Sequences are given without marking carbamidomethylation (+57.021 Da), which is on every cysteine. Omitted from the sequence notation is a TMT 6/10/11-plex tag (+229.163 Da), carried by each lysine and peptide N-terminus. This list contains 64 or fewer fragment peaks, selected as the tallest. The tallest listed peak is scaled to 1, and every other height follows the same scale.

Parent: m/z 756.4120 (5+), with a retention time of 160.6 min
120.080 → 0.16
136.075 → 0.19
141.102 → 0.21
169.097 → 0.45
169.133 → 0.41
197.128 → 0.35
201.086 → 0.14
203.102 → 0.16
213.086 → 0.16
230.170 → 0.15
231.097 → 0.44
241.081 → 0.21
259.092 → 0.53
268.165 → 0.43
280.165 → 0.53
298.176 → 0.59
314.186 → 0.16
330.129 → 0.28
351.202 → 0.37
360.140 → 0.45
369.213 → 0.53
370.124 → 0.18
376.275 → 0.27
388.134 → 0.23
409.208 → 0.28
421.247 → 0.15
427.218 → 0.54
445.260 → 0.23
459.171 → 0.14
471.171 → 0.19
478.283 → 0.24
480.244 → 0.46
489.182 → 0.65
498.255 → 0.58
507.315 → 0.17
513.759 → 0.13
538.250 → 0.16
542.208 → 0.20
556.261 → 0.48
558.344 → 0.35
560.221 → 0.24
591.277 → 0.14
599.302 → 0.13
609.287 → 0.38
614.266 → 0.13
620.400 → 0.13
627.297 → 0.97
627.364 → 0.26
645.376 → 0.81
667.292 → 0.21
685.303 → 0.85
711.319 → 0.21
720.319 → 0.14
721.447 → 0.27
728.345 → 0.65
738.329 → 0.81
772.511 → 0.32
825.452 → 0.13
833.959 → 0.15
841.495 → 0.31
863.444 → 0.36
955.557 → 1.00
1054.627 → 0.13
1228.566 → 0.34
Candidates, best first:
1. TNLSPVSDCVQQVVELLQEQNIVPHTIMK | 90%
Modifications: only the fixed ones; Formula: C159[13C]8H279N41[15N]2O51S2; Matched intensity: 27%; Precursor neutral mass: 3777.024 Da
Matched peaks: 230.17 cleaved tag, 280.17 int. LSP-H2O, 298.18 int. LSP, 376.28 y1, 421.25 y5-NH3 2+, 445.26 b2, 478.28 y6 2+, 507.32 y2, 558.34 b3, 620.40 y3, 627.36 b4-H2O, 645.38 b4, 721.45 y4, 825.45 y12-NH3 2+, 833.96 y12 2+, 841.50 b6, 955.56 y6, 1054.63 y7

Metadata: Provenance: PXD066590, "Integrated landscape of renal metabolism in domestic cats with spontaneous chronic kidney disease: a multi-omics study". The origin of the sample is Felis catus. Recorded for this sample: material: kidney cortex. Peptides were produced with trypsin as the protease. The instrument used was Orbitrap Fusion Lumos.